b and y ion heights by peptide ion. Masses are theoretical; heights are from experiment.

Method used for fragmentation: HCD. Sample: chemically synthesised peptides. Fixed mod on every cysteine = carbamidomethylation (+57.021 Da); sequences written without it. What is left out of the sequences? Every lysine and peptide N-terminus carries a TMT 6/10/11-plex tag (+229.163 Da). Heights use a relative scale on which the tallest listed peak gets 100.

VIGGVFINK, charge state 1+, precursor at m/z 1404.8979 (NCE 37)
329.239 100 b1
376.276 45 y1
442.323 44 b2
490.319 58 y2
499.344 25 b3
556.366 97 b4
603.403 29 y3
655.434 96 b5
750.471 34 y4
802.502 88 b6
906.561 8 y6
915.586 26 b7
963.582 27 y7
1029.629 15 b8
1076.667 19 y8

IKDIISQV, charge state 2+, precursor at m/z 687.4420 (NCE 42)
343.254 18 b1
464.815 100 b4 2+
521.357 50 b5 2+
564.873 27 b6 2+
628.903 9 b7 2+
815.539 41 b3
928.623 14 b4
1041.707 5 b5

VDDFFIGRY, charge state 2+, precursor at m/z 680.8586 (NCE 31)
182.081 6 y1
329.239 15 b1
338.182 2 y2
395.204 5 y3
444.266 34 b2
508.288 4 y4
559.292 87 b3
590.322 42 b8 2+
655.356 7 y5
706.361 34 b4
802.425 100 y6
853.429 59 b5
917.452 40 y7
966.513 26 b6
1023.535 11 b7
1032.479 23 y8

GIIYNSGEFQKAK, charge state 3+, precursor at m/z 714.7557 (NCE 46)
287.192 97 b1
376.276 30 y1
400.276 100 b2
402.789 2 y3 2+
447.313 29 y2
466.818 2 y4 2+
513.360 62 b3
540.352 3 y5 2+
633.385 3 y7 2+
676.423 21 b4
676.901 1 y8 2+
790.466 13 b5
804.571 4 y3
877.498 5 b6
932.629 2 y4
934.520 5 b7
1063.562 8 b8
1079.698 2 y5
1210.631 2 b9
1338.689 2 b10
1352.794 1 y8

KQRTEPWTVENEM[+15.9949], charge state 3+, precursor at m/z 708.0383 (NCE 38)
166.053 90 y1
294.218 2 b1 2+
295.096 11 y2
409.139 7 y3
436.298 10 b3 2+
486.821 4 b4 2+
551.343 57 b5 2+
587.428 8 b1
599.869 18 b6 2+
692.909 50 b7 2+
715.487 2 b2
743.433 100 b8 2+
792.967 35 b9 2+
857.488 51 b10 2+
914.510 35 b11 2+
979.031 7 b12 2+
1101.678 5 b5
1485.858 2 b8